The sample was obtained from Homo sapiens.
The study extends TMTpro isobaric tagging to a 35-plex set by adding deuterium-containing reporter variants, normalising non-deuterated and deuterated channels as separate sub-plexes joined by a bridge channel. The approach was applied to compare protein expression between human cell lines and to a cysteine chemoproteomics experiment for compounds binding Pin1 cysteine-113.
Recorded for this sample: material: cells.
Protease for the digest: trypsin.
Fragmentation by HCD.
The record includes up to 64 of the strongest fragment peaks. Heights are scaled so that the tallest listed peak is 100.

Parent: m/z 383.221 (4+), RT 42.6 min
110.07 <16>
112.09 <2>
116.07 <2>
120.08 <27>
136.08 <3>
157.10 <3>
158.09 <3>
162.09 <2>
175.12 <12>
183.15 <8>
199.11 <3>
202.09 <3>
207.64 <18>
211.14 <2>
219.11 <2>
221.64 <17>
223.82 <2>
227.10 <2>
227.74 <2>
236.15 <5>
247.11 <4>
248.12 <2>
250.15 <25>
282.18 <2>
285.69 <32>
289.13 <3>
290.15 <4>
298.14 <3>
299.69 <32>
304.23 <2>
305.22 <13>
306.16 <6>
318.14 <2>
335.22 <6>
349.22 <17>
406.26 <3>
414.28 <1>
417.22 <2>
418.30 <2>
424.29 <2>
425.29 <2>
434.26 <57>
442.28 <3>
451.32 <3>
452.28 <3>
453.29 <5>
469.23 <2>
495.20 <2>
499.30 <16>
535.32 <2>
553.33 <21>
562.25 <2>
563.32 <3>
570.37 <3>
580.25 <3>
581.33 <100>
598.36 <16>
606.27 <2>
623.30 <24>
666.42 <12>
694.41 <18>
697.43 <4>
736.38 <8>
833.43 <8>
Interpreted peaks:
  175.12 y1+
  306.16 y2+
  469.23 y3+
  623.30 y5+
  736.38 y6+
  833.43 y7+
  417.22 y7++
  442.28 b1+
  221.64 b1++
  499.30 b2+
  250.15 b2++
  598.36 b3+
  299.69 b3++
  697.43 b4+
  349.22 b4++
  158.09 y1-NH3+
  289.13 y2-NH3+
  606.27 y5-NH3+
  414.28 a1+
  570.37 a3+
  282.18 internal PLA
  318.14 internal AT[Dehydrated]Y
  110.07 imm H
  112.09 imm R-NH3
  136.08 imm Y
  305.22 intact tag
Proposed peptides:
- [TMTpro]-HGVVPLAT[Dehydrated]YMR [0.90]
Modifications: a TMTpro tag on the N-terminus and dehydration on T8; Protein match: Large ribosomal subunit protein eL21 (RPL21, P46778); Residues: 22-32; Species: Homo sapiens